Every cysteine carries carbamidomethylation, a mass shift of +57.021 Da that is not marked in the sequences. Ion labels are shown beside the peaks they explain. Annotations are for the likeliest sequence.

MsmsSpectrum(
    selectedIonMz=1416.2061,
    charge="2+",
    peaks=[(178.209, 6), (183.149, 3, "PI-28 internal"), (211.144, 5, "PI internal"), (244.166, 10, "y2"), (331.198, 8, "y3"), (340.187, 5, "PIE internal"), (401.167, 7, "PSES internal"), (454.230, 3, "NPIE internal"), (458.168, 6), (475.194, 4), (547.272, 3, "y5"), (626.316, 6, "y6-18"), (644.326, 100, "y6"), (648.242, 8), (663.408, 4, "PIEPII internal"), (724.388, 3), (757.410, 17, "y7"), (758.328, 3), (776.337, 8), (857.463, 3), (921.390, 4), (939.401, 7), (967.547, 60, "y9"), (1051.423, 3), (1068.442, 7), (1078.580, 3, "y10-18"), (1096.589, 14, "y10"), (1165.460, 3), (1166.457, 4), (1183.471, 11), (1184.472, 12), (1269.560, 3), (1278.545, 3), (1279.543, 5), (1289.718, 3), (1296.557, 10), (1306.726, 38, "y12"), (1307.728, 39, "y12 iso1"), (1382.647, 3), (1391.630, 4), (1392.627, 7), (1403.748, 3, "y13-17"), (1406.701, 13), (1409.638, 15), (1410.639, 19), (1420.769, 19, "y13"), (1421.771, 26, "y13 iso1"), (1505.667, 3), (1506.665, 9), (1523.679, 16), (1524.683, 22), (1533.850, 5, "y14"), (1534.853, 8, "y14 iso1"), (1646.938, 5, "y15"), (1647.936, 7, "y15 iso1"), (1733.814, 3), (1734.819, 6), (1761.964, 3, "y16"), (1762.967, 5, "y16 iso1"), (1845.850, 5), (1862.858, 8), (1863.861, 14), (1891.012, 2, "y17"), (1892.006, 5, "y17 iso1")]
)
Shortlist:
1. NFGEW[Oxidation]KYEDLINPIEPIIPSESPK [0.99]
Mods: oxidation on W5 | Chemical formula: C131H195N29O41 | Matched intensity: 61%

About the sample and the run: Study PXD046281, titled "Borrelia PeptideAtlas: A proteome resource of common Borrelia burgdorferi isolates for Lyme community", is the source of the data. The sample derives from Borreliella burgdorferi. Recorded for this sample: run type: fraction series; strain: B31-5A4; extract: total proteome, high pH reversed-phase fractionation; fraction: fraction 4.